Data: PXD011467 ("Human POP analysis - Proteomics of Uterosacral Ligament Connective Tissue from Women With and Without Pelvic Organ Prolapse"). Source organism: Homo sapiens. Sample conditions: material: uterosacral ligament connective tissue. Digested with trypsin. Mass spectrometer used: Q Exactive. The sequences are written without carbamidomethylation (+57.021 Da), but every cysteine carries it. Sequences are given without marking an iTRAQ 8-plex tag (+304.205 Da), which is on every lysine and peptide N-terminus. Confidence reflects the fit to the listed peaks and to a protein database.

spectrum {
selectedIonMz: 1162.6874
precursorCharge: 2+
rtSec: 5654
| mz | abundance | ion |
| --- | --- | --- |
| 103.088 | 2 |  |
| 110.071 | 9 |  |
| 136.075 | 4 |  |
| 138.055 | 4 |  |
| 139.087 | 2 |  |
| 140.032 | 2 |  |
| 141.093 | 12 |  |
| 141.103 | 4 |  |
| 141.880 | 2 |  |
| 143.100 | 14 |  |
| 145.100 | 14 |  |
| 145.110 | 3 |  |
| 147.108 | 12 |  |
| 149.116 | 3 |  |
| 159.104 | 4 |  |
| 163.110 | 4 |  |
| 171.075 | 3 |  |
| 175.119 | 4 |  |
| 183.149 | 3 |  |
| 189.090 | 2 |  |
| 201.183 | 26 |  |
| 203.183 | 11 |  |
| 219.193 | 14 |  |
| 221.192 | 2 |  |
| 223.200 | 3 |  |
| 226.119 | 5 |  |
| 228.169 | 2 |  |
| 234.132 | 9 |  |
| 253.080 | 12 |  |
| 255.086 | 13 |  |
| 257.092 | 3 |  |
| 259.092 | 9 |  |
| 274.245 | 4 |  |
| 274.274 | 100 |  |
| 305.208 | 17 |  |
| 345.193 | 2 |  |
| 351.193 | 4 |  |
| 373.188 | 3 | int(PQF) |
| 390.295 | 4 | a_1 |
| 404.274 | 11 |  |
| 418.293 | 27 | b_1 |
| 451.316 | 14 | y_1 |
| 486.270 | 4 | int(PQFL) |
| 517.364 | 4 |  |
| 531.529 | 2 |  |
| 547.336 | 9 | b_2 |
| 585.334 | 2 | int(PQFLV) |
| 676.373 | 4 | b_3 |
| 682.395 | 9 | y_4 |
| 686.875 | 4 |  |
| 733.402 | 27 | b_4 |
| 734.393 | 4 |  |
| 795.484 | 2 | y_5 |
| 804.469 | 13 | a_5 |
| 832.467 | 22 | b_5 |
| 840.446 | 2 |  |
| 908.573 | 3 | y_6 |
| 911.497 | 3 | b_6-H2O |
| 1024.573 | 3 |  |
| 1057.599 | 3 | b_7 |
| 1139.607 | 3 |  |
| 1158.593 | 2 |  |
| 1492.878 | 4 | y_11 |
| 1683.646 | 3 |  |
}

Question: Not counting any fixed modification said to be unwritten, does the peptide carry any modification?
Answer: No modifications to list.

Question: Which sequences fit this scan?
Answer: IEEGVPQFLVLISSGK
Estimated probability: 99%
Could also be: n/a